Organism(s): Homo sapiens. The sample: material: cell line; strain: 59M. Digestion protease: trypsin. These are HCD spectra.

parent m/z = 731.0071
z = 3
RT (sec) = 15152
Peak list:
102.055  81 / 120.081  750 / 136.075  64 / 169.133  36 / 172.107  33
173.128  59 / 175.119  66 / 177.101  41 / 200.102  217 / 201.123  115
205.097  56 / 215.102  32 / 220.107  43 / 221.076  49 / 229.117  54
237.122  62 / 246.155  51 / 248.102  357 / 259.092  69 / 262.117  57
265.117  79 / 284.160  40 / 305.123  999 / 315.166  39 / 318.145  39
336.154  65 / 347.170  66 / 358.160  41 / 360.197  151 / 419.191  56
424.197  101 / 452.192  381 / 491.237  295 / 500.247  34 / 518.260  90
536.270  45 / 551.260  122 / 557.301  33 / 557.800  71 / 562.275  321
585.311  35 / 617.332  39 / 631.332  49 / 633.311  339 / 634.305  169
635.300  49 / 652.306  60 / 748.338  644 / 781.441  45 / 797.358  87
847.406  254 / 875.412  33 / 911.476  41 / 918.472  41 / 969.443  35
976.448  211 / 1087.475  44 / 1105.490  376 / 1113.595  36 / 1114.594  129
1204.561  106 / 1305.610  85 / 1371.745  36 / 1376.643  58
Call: (carb)-GFGFVTYATVEEVDAAMNAR (confidence 0.99)
Calculated monoisotopic mass: 2190.0052 Da | Precursor error: -2.6 ppm | Intensity explained: 81% | Bond coverage: 18 of 19 | Neutral mass: 2189.999 Da | Order not shown by the fragments: G1-F2
Annotation:
y1 +R 175.12
y2 +A 246.16
y3 +N 360.20
y4 +M 491.24
y5 +A 562.28
y6 +A 633.31
y7 +D 748.34
y8 +V 847.41
y9 +E 976.45
y10 +E 1105.49
y11 +V 1204.56
y12 +T 1305.61
y13 +A 1376.64
b2 +(carb)-GF 248.10
b3 +G 305.12
b4 +F 452.19
b5 +V 551.26
b6 +T 652.31
y10-18 1087.48
b7-18 797.36
b9-18 969.44
a2 220.11
a4 424.20
internal VT-28 173.13
internal FG-28 177.10
internal VT 201.12
internal FG 205.10
internal VD 215.10
internal VE 229.12
internal TY-28 237.12
internal EE 259.09
internal TY 265.12
internal TYA-18 318.15
internal TYA 336.15
internal VEE 358.16
E immonium 102.06
F immonium 120.08
Y immonium 136.08